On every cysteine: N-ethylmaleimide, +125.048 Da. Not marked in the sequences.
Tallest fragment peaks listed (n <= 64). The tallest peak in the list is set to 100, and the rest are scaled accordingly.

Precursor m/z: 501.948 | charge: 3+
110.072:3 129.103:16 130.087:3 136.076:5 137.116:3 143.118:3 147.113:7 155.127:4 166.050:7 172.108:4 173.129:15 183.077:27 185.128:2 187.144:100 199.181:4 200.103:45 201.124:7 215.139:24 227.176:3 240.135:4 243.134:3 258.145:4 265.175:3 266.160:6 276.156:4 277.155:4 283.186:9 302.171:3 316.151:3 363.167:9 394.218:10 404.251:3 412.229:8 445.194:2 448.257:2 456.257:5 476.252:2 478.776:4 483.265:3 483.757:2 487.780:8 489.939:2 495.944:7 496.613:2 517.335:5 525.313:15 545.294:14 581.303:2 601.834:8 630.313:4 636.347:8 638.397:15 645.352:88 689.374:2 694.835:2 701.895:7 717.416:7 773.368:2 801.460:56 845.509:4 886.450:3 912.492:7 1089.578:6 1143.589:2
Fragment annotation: 147.113 y1 +K, 276.156 y2 +E, 404.251 y3 +K, 517.335 y4 +I, 717.416 y6 +AE, 845.509 y7 +K, 487.780 y8++ +E, 1089.578 y9 +D, 545.294 y9++, 601.834 y10++ +I, 645.352 y11++ +S, 701.895 y12++ +L, 215.139 b2 +TL, 302.171 b3 +S, 394.218 b7++, 129.103 y1-H2O, 130.087 y1-NH3, 258.145 y2-H2O, 478.776 y8-H2O++, 636.347 y11-H2O++, 187.144 a2, 495.944 parent-H2O+++, 173.129 internal LS-CO, 201.124 internal LS, 243.134 internal EI, 316.151 internal SID, 445.194 internal SIDE
Possible identities:
- TLSIDEKAEIKEK (99%)
Modified residues: none
Calculated monoisotopic mass: 1502.8192 Da
Cleavages seen: 11 of 12
Residues the ladder does not order: A8-E9

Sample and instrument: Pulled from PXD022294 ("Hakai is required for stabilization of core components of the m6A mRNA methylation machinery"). Organism of origin: Drosophila melanogaster. Conditions of this sample: strain: S2R+; material: cells; silac mix: Hakai knockdown (heavy) vs lacZ control knockdown (light), forward. The protease used was trypsin. Spectra were recorded on Q Exactive Plus using HCD fragmentation.